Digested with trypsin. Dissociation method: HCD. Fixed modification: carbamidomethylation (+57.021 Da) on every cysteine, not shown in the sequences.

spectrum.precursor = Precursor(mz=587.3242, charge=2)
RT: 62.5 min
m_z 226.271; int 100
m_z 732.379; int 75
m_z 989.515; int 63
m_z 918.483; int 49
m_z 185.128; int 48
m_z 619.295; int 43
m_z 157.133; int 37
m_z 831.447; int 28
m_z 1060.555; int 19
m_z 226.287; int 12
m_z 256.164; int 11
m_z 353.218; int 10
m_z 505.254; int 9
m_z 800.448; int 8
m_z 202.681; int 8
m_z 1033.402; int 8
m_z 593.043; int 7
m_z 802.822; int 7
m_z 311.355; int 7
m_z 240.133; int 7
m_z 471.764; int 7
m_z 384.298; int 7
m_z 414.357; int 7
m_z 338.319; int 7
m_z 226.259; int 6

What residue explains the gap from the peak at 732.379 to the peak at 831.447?
Subtraction gives 99.068, which matches the residue mass of valine (V) (99.068).

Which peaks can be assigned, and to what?
y4	505.25
y5	619.30
y6	732.38
y7	831.45
y8	918.48
y9	989.52
y10	1060.56
b2	185.13
b3	256.16
a2	157.13

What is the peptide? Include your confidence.
* LAASVLNCGLR - confident